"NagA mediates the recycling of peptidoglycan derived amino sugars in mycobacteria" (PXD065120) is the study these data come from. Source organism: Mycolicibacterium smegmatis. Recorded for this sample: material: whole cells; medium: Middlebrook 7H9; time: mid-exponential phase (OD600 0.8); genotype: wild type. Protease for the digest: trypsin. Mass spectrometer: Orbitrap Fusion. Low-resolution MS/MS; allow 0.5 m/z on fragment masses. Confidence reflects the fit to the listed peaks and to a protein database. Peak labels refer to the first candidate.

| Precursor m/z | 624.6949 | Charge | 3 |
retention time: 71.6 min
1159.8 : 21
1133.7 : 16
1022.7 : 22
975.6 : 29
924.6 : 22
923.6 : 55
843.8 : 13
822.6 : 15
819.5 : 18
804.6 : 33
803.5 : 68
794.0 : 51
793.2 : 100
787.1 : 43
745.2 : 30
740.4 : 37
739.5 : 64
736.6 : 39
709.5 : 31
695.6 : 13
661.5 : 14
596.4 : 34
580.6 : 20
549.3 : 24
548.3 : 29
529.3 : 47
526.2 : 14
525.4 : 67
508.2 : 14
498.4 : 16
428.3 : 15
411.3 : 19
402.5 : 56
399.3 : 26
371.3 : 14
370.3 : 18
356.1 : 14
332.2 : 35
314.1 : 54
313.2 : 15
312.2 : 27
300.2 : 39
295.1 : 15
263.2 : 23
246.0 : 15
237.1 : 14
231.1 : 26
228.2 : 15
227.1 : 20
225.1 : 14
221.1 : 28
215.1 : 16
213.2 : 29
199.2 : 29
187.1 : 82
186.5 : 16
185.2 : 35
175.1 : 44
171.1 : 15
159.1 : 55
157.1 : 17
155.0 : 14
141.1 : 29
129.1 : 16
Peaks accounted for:
y1 +R: 175.1
y3 +PV: 371.3
y4 +G: 428.3
y5 +P: 525.4
y5++: 263.2
y6 +A: 596.4
y7 +L: 709.5
y8 +L: 822.6
y9 +T: 923.6
y10 +V: 1022.7
y11 +H: 1159.8
y11++: 580.6
y15++: 736.6
y16++ +T: 787.1
y17++ +L: 843.8
b2 +GE: 187.1
b3 +L: 300.2
y1-H2O: 157.1
y4-NH3: 411.3
a2: 159.1
y5 M+1: 526.2
y9 M+1: 924.6
Assignment: GELTGVGVHVTLLAPGPVR, near certain
Modified residues: none; Formula: C84H142N24O24; Precursor mass error: -0.0 ppm; Matched intensity: 37%; Protein match: NADP-dependent 3-hydroxy acid dehydrogenase YdfG (MSMEI_4605, I7GCS8); Protein positions: 173-191; Protein's organism: Mycolicibacterium smegmatis; Neutral mass: 1871.063 Da